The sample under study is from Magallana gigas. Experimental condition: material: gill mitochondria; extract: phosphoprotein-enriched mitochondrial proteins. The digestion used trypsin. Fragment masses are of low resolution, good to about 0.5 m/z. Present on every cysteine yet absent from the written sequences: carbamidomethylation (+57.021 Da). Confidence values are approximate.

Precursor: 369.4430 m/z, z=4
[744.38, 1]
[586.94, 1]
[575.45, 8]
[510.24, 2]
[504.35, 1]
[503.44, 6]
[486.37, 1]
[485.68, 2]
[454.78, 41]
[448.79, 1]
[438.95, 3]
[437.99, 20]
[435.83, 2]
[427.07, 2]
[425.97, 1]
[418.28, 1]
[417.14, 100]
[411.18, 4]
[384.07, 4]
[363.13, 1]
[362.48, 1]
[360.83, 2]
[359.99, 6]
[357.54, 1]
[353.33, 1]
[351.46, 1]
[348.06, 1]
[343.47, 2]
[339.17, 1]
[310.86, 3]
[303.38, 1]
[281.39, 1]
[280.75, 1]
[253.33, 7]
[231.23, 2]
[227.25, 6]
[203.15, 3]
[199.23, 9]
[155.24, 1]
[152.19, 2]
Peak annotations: y11+++ (417.14); y12+++ (454.78); b12-NH3+++ or b12-H2O+++ (437.99); a2+ (199.23); y10++ (575.45); y4++ (253.33); b2+ (227.25); y10+++ (384.07); y5++ (310.86)
Candidate: ILVGNKDDDSDRK
Est. probability: 99%
Modifications: none; Molecular formula: C60H103N19O24; Precursor mass error: +0.4 ppm; Backbone bonds with an ion: 5 of 12; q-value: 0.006; Protein match: Ras-related protein Rab-35 (A0A8W8KBX5); Protein positions: 116-128; Measured neutral mass: 1473.743 Da; Order not shown by the fragments: G4-D8, S10-K13